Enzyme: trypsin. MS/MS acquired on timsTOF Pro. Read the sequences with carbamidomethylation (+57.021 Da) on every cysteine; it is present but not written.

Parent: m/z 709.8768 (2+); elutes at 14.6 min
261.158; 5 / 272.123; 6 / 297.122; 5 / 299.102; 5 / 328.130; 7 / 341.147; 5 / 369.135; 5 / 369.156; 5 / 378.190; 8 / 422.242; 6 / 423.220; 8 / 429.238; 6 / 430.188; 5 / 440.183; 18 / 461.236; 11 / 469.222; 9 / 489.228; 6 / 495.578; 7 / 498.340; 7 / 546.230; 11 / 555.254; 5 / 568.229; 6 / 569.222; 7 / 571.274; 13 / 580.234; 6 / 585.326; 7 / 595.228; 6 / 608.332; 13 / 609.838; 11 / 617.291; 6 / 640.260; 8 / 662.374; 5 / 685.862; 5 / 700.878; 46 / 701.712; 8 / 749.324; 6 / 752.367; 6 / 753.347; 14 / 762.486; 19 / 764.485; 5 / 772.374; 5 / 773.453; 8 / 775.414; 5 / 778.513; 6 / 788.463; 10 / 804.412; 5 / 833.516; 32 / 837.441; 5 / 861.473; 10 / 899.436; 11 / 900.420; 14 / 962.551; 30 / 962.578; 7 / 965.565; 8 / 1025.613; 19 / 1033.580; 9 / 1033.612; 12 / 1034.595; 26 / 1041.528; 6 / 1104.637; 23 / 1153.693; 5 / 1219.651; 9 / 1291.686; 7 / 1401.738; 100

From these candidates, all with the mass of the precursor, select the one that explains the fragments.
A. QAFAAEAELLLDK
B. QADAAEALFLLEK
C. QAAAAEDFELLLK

Answer: B, QADAAEALFLLEK. Per candidate, the matched b and y ions number 1 for A, 6 for B and 2 for C.

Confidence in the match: 0.99
Ions assigned:
ion	m/z
prec-H2O^2	700.88
y7	833.52
y8	962.55
y10	1104.64
y6	762.49
b5-NH3	440.18
b9-NH3	900.42
b8-NH3	753.35
b9-H2O	899.44
int. EALF	461.24
y9	1033.58
y11	1219.65
b7-NH3	640.26
b6-NH3	569.22
b6-H2O	568.23
b8-H2O	752.37
int. AAE	272.12
b4-NH3	369.14
b3-H2O	297.12